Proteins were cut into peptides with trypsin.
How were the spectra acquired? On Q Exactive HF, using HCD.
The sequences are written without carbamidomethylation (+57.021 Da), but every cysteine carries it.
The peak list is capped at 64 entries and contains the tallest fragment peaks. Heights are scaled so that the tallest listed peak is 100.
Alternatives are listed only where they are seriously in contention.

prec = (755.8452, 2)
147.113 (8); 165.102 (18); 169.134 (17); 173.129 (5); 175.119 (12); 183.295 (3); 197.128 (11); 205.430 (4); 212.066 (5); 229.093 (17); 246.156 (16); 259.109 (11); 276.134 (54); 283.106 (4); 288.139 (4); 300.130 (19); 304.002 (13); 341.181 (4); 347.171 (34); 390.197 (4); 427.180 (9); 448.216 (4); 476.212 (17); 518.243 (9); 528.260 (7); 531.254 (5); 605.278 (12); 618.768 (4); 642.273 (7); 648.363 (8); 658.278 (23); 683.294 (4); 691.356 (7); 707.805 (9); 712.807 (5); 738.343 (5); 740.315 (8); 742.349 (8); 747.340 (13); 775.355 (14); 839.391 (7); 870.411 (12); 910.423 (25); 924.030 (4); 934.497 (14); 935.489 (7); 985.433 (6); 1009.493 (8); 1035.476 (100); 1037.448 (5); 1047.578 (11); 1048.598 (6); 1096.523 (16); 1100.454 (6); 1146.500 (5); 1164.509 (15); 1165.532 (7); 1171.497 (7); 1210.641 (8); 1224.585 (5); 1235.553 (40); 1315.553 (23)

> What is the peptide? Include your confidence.
FQAEPYGLEDDAR
Probability correct: 0.99

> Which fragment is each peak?
ion	m/z
y(1)	175.119
y(2)	246.156
b(2)-NH3	259.109
b(2)	276.134
b(3)	347.171
a(4)	448.216
b(4)	476.212
y(9)²⁺	518.243
y(7)	775.355
b(9)	1035.476
y(10)-H2O	1146.500
y(10)	1164.509
y(11)	1235.553
Looks chimeric with: NNAYLAQSPQLYK, charge 2, m/z 755.39; its peaks: y(1) 147.113, b(2) 229.093, b(3) 300.130, y(8) 934.497, y(9) 1047.578, y(10) 1210.641